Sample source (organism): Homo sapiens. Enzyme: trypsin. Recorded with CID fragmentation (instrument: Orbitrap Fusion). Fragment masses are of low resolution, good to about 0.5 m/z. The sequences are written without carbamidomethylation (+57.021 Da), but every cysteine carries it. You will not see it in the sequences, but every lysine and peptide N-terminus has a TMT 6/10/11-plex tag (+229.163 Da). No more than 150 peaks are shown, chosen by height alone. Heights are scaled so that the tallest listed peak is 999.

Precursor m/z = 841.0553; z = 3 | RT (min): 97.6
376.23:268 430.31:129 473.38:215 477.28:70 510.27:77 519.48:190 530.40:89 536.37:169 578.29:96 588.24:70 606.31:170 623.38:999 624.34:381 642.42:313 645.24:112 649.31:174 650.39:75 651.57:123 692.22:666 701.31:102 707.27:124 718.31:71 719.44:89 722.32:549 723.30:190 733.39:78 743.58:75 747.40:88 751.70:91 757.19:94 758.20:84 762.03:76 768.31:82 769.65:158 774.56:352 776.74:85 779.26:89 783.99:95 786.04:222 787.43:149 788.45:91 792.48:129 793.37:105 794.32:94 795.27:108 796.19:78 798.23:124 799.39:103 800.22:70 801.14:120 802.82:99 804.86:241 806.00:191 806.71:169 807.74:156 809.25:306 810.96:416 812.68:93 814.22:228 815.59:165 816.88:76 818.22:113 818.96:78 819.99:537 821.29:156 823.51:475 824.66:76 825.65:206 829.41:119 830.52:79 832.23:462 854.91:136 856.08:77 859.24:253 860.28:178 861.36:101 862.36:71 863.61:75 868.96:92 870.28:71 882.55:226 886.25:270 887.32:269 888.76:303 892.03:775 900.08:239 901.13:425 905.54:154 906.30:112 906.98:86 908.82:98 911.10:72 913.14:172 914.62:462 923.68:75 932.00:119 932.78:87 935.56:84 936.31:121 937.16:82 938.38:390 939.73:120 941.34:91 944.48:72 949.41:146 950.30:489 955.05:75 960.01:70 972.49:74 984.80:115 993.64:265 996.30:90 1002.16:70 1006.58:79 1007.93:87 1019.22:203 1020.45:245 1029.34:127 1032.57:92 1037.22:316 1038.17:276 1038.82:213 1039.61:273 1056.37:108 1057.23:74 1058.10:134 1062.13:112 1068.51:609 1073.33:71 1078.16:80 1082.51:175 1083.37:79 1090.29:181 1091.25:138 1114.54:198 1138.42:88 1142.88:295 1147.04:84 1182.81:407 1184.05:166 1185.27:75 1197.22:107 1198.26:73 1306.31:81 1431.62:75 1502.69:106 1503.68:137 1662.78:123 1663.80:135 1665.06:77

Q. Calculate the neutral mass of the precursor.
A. In daltons, 2520.144, from (m/z − 1.00728) × 3.

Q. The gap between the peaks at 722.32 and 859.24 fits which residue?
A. A difference of 136.92 is observed; it matches histidine (H), residue mass 137.06.

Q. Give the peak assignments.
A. 376.23 -> y1; 536.37 -> y2; 623.38 -> y3; 722.32 -> y4; 859.24 -> y5; 510.27 -> y6²⁺; 1090.29 -> y7; 792.48 -> y11²⁺; 972.49 -> y14²⁺; 1082.51 -> y16²⁺; 578.29 -> b3; 649.31 -> b4; 809.25 -> b5; 938.38 -> b6; 1037.22 -> b7; 1431.62 -> b10; 1502.69 -> b11; 751.70 -> b11²⁺; 832.23 -> b12²⁺; 950.30 -> b14²⁺; 993.64 -> b15²⁺; 624.34 -> y3 isotope; 650.39 -> b4 isotope; 723.30 -> y4 isotope; 860.28 -> y5 isotope; 1091.25 -> y7 isotope

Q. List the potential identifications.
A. QGYACEVCSFACHVSCK
ID confidence: 99%
Could also be: none

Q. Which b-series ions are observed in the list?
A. b3, b4, b5, b6, b7, b10, b11, b12, b14 and b15.

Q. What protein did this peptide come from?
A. Serine/threonine-protein kinase MRCK beta (CDC42BPB, Q9Y5S2), residues 1052 to 1068.